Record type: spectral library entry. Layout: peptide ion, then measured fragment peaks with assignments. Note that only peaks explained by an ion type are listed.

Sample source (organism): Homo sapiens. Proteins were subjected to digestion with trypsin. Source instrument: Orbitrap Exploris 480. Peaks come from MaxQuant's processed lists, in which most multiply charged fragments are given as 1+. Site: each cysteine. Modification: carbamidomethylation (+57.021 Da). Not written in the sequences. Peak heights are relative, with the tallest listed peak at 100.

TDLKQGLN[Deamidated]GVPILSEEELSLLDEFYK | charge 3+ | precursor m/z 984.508
[
[1014.520, 100%] (y8);
[1027.546, 82%] (b10);
[1601.767, 63%] (y13);
[1924.987, 62%] (y16);
[1127.602, 54%] (y9);
[814.402, 51%] (y6);
[927.485, 51%] (y7);
[1256.644, 43%] (y10);
[1385.689, 40%] (y11);
[701.317, 39%] (y5);
[1009.532, 27%] (b10-H2O);
[1514.738, 26%] (y12);
[211.145, 25%] (internal PI);
[1350.767, 20%] (b13);
[871.452, 19%] (b8);
[586.293, 18%] (y4);
[1237.686, 16%] (b12);
[1714.861, 16%] (y14);
[756.436, 16%] (b7);
[1824.934, 16%] (b17);
[324.230, 16%] (internal PIL);
[457.247, 15%] (y3);
[310.177, 13%] (y2);
[1124.596, 12%] (b11);
[669.350, 11%] (internal PILSEE);
[1566.839, 11%] (b15);
[217.083, 10%] (b2)
]
Assignment confidence: almost certain, 98%